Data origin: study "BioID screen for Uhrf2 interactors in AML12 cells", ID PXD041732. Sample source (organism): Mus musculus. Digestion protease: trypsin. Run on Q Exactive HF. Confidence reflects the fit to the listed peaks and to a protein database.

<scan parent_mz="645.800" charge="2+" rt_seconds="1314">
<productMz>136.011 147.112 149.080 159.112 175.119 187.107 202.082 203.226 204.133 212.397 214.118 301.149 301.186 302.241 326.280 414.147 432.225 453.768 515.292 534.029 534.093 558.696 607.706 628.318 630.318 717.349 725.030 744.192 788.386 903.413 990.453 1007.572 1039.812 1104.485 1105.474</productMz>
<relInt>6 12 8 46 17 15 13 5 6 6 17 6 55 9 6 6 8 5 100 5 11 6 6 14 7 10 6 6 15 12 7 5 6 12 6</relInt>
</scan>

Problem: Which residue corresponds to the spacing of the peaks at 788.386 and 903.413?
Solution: The gap amounts to 115.027; the matching residue is aspartate (D) at residue mass 115.027.

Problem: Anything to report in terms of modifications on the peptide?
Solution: None to report.

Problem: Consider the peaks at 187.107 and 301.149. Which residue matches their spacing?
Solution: Measured gap 114.042 versus residue mass 114.043: a match to asparagine (N).

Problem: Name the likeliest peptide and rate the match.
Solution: SVNSDASDPGSVR (confidence 99%)

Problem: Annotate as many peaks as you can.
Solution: [(515.292, "y5"), (159.112, "a2"), (175.119, "y1"), (214.118, "VN internal"), (187.107, "b2"), (788.386, "y8"), (202.082, "NS internal"), (1104.485, "y11"), (903.413, "y9"), (717.349, "y7"), (990.453, "y10"), (630.318, "y6"), (301.149, "b3")]

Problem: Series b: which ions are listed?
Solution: b2 and b3.

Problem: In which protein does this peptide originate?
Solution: Zinc finger protein 280D (Znf280d, Q68FE8), residues 901 to 913 (not unique: other genes encoding it, 1).